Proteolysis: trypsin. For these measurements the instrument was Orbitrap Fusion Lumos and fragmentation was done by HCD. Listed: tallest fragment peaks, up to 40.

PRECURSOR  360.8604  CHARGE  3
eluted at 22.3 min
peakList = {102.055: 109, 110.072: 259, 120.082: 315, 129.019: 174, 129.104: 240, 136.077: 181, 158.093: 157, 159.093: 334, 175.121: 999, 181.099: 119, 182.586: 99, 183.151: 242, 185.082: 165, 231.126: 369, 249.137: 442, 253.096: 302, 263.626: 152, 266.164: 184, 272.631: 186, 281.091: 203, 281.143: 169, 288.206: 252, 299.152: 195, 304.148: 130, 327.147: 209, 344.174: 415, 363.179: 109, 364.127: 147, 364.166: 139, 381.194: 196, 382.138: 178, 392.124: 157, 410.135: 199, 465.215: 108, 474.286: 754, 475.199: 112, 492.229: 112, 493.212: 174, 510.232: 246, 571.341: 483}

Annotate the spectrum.
175.121 y(1) +R
474.286 y(3) +IW
571.341 y(4) +P
266.164 b(2) +KH
381.194 b(3) +D
510.232 b(4) +E
304.148 b(5)++ +P
158.093 y(1)-NH3
344.174 y(2)-NH3
249.137 b(2)-NH3
363.179 b(3)-H2O
364.166 b(3)-NH3
182.586 b(3)-NH3++
492.229 b(4)-H2O
493.212 b(4)-NH3
253.096 int. HD
364.127 int. HDE-H2O
382.138 int. HDE
102.055 Imm-E
110.072 Imm-H
159.093 Imm-W

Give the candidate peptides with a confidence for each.
KHDEPIWR
Posterior probability: 99%

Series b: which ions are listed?
b2, b3, b4 and b5.

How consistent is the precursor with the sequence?
The calculated m/z is 360.8577, so the error is +7.5 ppm.

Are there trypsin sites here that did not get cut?
1, C-terminal to K1.